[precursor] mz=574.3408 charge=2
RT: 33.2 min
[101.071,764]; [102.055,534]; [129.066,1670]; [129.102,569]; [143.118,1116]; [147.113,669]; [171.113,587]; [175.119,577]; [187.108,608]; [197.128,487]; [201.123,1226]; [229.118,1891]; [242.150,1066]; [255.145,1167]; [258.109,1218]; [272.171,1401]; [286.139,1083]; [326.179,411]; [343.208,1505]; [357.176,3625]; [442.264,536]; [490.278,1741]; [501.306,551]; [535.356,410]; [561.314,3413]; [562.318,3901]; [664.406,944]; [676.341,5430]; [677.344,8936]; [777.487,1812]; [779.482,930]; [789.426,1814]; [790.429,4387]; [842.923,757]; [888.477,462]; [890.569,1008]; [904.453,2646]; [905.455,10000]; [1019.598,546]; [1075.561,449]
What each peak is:
147.11  y1
535.36  y4
664.41  y5
777.49  y6
890.57  y7
1019.60  y8
129.07  b2
258.11  b3
888.48  b8
129.10  y1-H2O
501.31  y8-H2O²⁺
101.07  a2
102.06  E immonium
Putative IDs:
1. GAELLEKFLK	0.90
Mods: none
Molecular formula: C54H90N12O15
Backbone bonds with an ion: 7 of 9
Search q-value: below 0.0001
Residues the ladder does not order: G1-A2, K7-F8
Likely interfering peptide: AGIDIDAFAPR [z=2] - y1 175.12, b3 242.15, y2 272.17, y3 343.21, b4 357.18, y4 490.28, y5 561.31, y6 676.34, y7 789.43, y8 904.45

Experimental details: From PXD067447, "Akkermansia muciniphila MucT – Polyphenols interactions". Source species: Akkermansia muciniphila ATCC BAA-835. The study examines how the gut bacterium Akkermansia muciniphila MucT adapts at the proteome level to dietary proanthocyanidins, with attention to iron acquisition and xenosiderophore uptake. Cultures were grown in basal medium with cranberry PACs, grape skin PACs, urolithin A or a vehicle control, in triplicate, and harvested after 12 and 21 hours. Conditions of this sample: strain: MucT (ATCC BAA-835); material: cells; medium: basal medium; treatment: vehicle control; time: 21 h. Peptides were generated by digestion with trypsin. Spectra were recorded on Orbitrap Exploris 480 using HCD fragmentation.